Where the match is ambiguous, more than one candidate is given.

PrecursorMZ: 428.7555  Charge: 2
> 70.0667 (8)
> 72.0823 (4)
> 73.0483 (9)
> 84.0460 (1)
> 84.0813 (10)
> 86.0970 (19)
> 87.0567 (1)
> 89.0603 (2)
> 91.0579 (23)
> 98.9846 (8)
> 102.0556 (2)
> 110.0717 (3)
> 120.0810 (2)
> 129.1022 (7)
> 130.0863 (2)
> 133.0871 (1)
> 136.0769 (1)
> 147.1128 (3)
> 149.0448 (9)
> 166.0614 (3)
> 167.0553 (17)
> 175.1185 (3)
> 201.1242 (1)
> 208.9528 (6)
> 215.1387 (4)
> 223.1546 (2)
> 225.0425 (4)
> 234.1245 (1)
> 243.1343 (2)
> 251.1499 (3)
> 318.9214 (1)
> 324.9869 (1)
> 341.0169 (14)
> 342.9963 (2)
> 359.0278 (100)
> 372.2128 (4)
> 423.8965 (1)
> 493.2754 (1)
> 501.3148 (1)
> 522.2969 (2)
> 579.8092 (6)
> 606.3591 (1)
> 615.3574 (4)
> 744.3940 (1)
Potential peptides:
  IHIFAQK 0.90
Chemical formula: C41H65N11O9; Precursor mass error: -0.3 ppm; Bonds covered: 4 of 6; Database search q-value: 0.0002; Protein: Zinc finger protein RFP (TRIM27, P14373); Residues: 277-283
Annotated peaks:
> 70.0667 (8) = unassigned
> 72.0823 (4) = unassigned
> 73.0483 (9) = unassigned
> 84.0460 (1) = unassigned
> 84.0813 (10) = K-17 immonium
> 86.0970 (19) = L/I immonium
> 87.0567 (1) = unassigned
> 89.0603 (2) = unassigned
> 91.0579 (23) = unassigned
> 98.9846 (8) = unassigned
> 102.0556 (2) = unassigned
> 110.0717 (3) = H immonium
> 120.0810 (2) = F immonium
> 129.1022 (7) = y1-18
> 130.0863 (2) = y1-17
> 133.0871 (1) = unassigned
> 136.0769 (1) = unassigned
> 147.1128 (3) = y1
> 149.0448 (9) = unassigned
> 166.0614 (3) = unassigned
> 167.0553 (17) = unassigned
> 175.1185 (3) = unassigned
> 201.1242 (1) = unassigned
> 208.9528 (6) = unassigned
> 215.1387 (4) = unassigned
> 223.1546 (2) = a2
> 225.0425 (4) = unassigned
> 234.1245 (1) = unassigned
> 243.1343 (2) = unassigned
> 251.1499 (3) = b2
> 318.9214 (1) = unassigned
> 324.9869 (1) = unassigned
> 341.0169 (14) = unassigned
> 342.9963 (2) = unassigned
> 359.0278 (100) = unassigned
> 372.2128 (4) = y6^2+
> 423.8965 (1) = unassigned
> 493.2754 (1) = y4
> 501.3148 (1) = unassigned
> 522.2969 (2) = unassigned
> 579.8092 (6) = unassigned
> 606.3591 (1) = y5
> 615.3574 (4) = unassigned
> 744.3940 (1) = unassigned

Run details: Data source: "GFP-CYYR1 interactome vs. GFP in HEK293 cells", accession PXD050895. The sample originates from Homo sapiens. The sample: strain: HEK293; material: cell lysate; extract: GFP-Trap affinity pull-down. Digestion enzyme: trypsin. Run on Q Exactive HF-X, fragmented with HCD.